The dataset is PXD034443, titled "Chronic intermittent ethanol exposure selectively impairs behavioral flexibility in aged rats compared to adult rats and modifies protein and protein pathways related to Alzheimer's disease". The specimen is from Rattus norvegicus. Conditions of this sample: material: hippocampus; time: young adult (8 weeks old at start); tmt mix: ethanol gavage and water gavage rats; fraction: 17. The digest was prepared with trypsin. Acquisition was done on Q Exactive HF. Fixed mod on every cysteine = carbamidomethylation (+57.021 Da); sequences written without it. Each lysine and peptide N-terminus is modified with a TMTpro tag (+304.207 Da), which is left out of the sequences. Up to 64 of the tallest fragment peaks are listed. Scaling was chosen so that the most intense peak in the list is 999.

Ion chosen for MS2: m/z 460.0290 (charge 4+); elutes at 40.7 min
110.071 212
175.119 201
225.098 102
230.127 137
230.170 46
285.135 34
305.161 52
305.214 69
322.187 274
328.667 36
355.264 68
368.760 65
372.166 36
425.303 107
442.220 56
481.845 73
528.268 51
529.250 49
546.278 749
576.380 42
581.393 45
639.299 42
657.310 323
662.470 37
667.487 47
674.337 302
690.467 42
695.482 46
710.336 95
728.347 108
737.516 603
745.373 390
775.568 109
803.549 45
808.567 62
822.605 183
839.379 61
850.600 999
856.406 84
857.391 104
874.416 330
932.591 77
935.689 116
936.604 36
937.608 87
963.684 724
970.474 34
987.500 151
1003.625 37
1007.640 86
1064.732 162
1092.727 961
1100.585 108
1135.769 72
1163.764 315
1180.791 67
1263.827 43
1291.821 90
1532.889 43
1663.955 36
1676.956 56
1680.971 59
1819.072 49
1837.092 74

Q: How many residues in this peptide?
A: Peptide length = 10 residues.

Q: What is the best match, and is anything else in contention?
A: KLLEAQSHFR
Confidence: confident, 99%
Other candidates: none

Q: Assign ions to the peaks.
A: {"850.60": "b2", "1092.73": "b4", "546.28": "y4", "963.68": "b3", "737.52": "b1", "745.37": "y6", "874.42": "y7", "657.31": "y5-NH3", "1163.76": "b5", "674.34": "y5", "322.19": "y2", "110.07": "imm(H)", "175.12": "y1", "822.61": "a2", "1064.73": "a4", "987.50": "y8", "230.13": "y3++", "935.69": "a3", "728.35": "y6-NH3", "1100.59": "y9", "857.39": "y7-NH3", "225.10": "SH internal", "1291.82": "b6", "856.41": "y7-H2O", "1837.09": "precursor", "1135.77": "a5", "305.21": "tag ion", "442.22": "y3-NH3", "305.16": "y2-NH3", "528.27": "y4-H2O", "529.25": "y4-NH3", "1263.83": "a6", "328.67": "y5-H2O++", "372.17": "SHF internal", "970.47": "y8-NH3", "285.14": "HF internal"}

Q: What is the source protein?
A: Spectrin alpha chain, non-erythrocytic 1 (Sptan1, P16086), residues 2078 to 2087 (other genes whose proteins hold it: 3).

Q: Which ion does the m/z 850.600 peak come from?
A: What appears at m/z 850.600 is b2, namely the first 2 residues (KL), charge 1+.